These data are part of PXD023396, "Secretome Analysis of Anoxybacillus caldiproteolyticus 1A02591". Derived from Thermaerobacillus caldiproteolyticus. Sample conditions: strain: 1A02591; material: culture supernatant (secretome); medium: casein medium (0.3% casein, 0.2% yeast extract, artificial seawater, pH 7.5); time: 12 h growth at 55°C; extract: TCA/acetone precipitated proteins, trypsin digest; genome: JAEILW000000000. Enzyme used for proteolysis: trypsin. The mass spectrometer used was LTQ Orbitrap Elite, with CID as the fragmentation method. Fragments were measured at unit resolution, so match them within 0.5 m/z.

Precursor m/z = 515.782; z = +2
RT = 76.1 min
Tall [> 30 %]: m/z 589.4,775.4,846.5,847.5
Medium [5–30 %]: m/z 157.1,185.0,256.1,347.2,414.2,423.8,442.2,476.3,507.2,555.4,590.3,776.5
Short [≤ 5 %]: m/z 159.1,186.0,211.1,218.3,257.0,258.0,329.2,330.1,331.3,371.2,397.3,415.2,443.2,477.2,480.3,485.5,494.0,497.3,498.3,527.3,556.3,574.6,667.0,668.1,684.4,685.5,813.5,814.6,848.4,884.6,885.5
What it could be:
#1 ALAWIEEAK: 99%
PTMs: none; Molecular formula: C48H75N11O14; Theoretical neutral mass: 1029.5495 Da; Matched intensity: 90%; Bonds covered: 8 of 8; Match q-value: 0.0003; Source protein: Acyl-CoA reductase-like NAD-dependent aldehyde dehydrogenase (HNR31_002933, A0A7V9Z8R0); Position in protein: 352-360; Species: Thermaerobacillus caldiproteolyticus; Neutral mass: 1029.549 Da
Fragment annotation:
846.5,y7
775.4,y6
847.5,y7 isotope
589.4,y5
185.0,b2
476.3,y4
776.5,y6 isotope
423.8,y7^2+
442.2,b4
157.1,a2
555.4,b5
590.3,y5 isotope
256.1,b3
414.2,a4
347.2,y3
813.5,b7
684.4,b6
884.6,b8
480.3,y8^2+
556.3,b5 isotope
814.6,b7 isotope
477.2,y4 isotope
685.5,b6 isotope
443.2,b4 isotope
218.3,y2
159.1,immonium W
885.5,b8 isotope